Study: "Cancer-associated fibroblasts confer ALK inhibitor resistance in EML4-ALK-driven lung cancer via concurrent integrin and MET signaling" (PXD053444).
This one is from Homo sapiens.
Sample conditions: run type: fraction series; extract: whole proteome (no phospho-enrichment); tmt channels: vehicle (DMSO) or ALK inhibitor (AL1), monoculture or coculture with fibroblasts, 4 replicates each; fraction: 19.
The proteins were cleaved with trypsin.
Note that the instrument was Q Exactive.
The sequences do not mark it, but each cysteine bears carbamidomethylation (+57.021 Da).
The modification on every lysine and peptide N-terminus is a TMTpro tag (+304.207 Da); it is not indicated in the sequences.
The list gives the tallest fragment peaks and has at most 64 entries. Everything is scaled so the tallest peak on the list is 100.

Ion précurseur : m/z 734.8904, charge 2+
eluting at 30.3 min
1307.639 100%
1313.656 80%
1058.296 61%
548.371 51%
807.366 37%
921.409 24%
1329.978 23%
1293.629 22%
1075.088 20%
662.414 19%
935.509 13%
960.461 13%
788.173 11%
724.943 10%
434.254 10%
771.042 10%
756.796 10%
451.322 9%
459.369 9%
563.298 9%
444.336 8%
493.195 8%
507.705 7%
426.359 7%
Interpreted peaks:
y1 451.322
y2 548.371
y3 662.414
b1 434.254
b2 563.298
b4 807.366
b5 921.409
Candidate: EEEDNPK
ID confidence: 99%
Error: -2.7 ppm
Intensity explained: 28%
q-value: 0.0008
Protein match: Cleavage and polyadenylation specificity factor subunit 1 (CPSF1, Q10570)
Organism: Homo sapiens
Observed mass: 1467.766 Da